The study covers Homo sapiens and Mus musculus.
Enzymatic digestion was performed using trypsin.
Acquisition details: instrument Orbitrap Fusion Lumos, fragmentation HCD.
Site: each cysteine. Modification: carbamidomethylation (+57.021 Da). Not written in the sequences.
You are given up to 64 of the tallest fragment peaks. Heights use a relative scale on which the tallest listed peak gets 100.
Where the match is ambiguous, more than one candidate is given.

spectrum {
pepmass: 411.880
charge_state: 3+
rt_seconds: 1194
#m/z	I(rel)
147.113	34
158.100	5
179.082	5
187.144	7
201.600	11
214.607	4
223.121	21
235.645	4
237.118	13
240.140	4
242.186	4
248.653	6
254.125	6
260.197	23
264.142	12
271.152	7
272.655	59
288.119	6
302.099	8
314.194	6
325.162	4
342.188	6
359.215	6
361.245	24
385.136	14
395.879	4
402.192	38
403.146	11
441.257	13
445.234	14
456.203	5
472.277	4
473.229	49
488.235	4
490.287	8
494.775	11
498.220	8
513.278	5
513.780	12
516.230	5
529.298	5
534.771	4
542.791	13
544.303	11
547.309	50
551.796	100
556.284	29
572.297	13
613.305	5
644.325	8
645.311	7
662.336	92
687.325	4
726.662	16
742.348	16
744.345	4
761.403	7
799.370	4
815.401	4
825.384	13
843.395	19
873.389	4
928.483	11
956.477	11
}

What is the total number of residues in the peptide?
11 residues.

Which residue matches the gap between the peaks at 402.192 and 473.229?
The match is alanine (A): gap 71.037, residue mass 71.037.

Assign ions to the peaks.
147.113 -> y1, 260.197 -> y2, 361.245 -> y3, 490.287 -> y4, 547.309 -> y5, 662.336 -> y6, 761.403 -> y7, 494.775 -> y9++, 551.796 -> y10++, 402.192 -> b3, 201.600 -> b3++, 473.229 -> b4, 237.118 -> b4++, 572.297 -> b5, 687.325 -> b6, 744.345 -> b7, 873.389 -> b8, 242.186 -> y2-H2O, 472.277 -> y4-H2O, 529.298 -> y5-H2O, 644.325 -> y6-H2O, 645.311 -> y6-NH3, 542.791 -> y10-H2O++, 456.203 -> b4-NH3, 445.234 -> a4, 544.303 -> a5, 271.152 -> NR internal, 288.119 -> GET internal, 302.099 -> N(deam)GE internal, 342.188 -> NRA internal, 403.146 -> N(deam)GET internal, 441.257 -> NRAV internal

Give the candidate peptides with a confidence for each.
MNRAVN(deam)GETLK
Confidence: firm